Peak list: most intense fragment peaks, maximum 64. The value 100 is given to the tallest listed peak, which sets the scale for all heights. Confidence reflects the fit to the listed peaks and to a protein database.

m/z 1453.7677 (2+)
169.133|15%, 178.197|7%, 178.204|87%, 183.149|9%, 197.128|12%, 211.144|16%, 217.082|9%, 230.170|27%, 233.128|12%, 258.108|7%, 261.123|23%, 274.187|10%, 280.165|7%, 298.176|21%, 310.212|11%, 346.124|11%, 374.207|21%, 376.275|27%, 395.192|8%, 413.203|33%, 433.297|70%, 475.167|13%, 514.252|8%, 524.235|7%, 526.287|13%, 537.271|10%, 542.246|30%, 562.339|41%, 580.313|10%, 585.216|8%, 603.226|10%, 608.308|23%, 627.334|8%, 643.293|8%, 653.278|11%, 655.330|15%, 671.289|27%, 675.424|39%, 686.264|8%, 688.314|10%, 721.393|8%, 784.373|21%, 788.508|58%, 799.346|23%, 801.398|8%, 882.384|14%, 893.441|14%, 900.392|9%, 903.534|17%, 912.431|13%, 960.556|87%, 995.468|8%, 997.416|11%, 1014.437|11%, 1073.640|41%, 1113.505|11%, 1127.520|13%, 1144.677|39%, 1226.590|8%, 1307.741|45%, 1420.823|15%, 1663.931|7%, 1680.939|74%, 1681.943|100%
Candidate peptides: {"IPVTDEEQTNVPYIYAIGDILEGK[TMT6plex]": "99%"}
Molecular formula: C129[13C]4H209N28[15N]O43
Error: +1.5 ppm
Intensity explained: 78%
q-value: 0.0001
From protein: Thioredoxin reductase 1, cytoplasmic (Txnrd1, Q9JMH6)
Position in protein: 430-453
Taxon: Mus musculus
Measured neutral mass: 2905.521 Da
Order taken from the database: I1-P2, T4-D5, T9-N10, P12-Y13
Assigned peaks: internal PV-CO at 169.13, a2 at 183.15, internal PV at 197.13, b2 at 211.14, internal TD at 217.08, tag ion at 230.17, internal PY-CO at 233.13, internal EQ at 258.11, internal PY at 261.12, internal PVT-H2O at 280.17, internal PVT at 298.18, b3 at 310.21, internal TDE at 346.12, internal PYI at 374.21, y1 at 376.28, internal PVTD at 413.20, y2 at 433.30, internal TDEE at 475.17, b5 at 526.29, internal PYIY at 537.27, internal PVTDE at 542.25, y3 at 562.34, internal PYIYA at 608.31, a6 at 627.33, b6 at 655.33, internal PVTDEE at 671.29, y4 at 675.42, internal PYIYAI at 721.39, b7 at 784.37, y5 at 788.51, y6 at 903.53, b8 at 912.43, y7 at 960.56, b9-H2O at 995.47, y8 at 1073.64, b10 at 1127.52, y9 at 1144.68, b11 at 1226.59, y10 at 1307.74, y11 at 1420.82, y13 at 1680.94, y13 iso1 at 1681.94

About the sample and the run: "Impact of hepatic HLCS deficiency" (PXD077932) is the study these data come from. The biological source of the sample is Mus musculus. Conditions of this sample: run type: fraction series; material: liver; genotype: Hlcs floxed; time: 24 h fasted; tmt mix: eGFP-injected control and iCre-injected Hlcs liver knockout; fraction: 1. Cleaved with trypsin. MS/MS on Orbitrap Fusion Lumos, fragmentation by HCD.